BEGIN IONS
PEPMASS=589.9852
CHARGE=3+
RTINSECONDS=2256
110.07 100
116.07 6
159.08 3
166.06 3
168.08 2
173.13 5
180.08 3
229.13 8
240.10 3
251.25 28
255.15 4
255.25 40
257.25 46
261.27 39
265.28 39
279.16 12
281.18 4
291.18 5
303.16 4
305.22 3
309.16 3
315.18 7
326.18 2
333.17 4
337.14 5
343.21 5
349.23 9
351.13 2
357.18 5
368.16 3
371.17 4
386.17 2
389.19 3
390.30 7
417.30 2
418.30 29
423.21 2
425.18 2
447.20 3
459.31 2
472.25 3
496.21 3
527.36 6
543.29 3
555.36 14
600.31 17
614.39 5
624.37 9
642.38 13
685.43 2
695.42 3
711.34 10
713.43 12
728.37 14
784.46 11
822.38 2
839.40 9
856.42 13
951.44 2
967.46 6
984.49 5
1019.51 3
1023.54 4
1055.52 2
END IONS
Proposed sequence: (+304.21)-LHSAAQQQGAEAPR [99%]
Modifications: a TMTpro tag on the N-terminus | Formula: C68[13C]7H123N23[15N]2O24 | Calculated mass: 1766.9348 Da | Precursor error: -0.6 ppm | Explained intensity: 47% | Observed mass: 1766.934 Da
Fragment annotation:
ion	m/z
Imm-H	110.07
y2-17	255.15
whole tag	305.22
y3-17	326.18
y3	343.21
a1	390.30
b1	418.30
y4	472.25
a2	527.36
y5	543.29
b2	555.36
y6	600.31
a3	614.39
b3	642.38
a4	685.43
b4-18	695.42
y7-17	711.34
b4	713.43
y7	728.37
b5	784.46
y8-17	839.40
y8	856.42
y9-17	967.46
y9	984.49
y10	1055.52

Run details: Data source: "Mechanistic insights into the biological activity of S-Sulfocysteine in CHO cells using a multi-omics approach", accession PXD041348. The sample derives from Cricetulus griseus. The protein sample was treated with trypsin for digestion. Spectra were acquired on timsTOF Pro.